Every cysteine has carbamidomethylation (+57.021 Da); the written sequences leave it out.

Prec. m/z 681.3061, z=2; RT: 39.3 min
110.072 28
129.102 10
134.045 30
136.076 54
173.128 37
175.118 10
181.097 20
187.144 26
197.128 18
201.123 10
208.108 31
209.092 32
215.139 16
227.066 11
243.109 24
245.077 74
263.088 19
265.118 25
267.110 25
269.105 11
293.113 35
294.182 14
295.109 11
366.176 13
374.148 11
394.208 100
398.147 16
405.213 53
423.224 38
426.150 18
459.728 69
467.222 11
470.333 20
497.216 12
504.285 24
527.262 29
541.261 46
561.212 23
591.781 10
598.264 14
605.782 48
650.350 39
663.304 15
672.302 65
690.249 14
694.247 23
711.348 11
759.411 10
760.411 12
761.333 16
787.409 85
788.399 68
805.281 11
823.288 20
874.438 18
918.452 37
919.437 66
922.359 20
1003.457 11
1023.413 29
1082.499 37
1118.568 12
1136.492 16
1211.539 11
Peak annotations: 134.05 -> y1; 263.09 -> y2; 426.15 -> y3; 694.25 -> y5; 823.29 -> y6; 922.36 -> y7; 1023.41 -> y8; 1136.49 -> y9; 245.08 -> y2-H2O; 805.28 -> y6-H2O; 208.11 -> b2-H2O; 209.09 -> b2-NH3; 423.22 -> b4-NH3; 650.35 -> b6-H2O; 787.41 -> b7-H2O; 788.40 -> b7-NH3; 394.21 -> b7-H2O++; 918.45 -> b8-H2O; 919.44 -> b8-NH3; 459.73 -> b8-H2O++; 1082.50 -> b9-NH3; 541.26 -> b9-H2O++; 1211.54 -> b10-NH3; 605.78 -> b10-H2O++; 672.30 -> precursor-H2O++; 173.13 -> internal TV-CO; 187.14 -> internal LT-CO; 197.13 -> internal LT-H2O; 201.12 -> internal TV; 215.14 -> internal LT; 265.12 -> internal YE-CO; 267.11 -> internal EH; 269.11 -> internal HM; 293.11 -> internal YE; 295.11 -> internal MY; 366.18 -> internal VEH; 398.15 -> internal EHM; 467.22 -> internal TVEH; 497.22 -> internal VEHM; 561.21 -> internal EHMY; 110.07 -> H immonium; 136.08 -> Y immonium
Candidate peptides:
#1 QPLTVEHMYED (near certain, 99%)
PTMs: none
Monoisotopic mass: 1360.5969 Da
Matched intensity: 79%
Bond coverage: 8 of 10
Protein: Ubiquitin-like-conjugating enzyme ATG3 (ATG3, Q9NT62)
Residues: 225-235
Order not fixed by the main ion series: Q1-P2, H7-M8

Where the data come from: Sampled organism(s): Homo sapiens. Frag. method: HCD.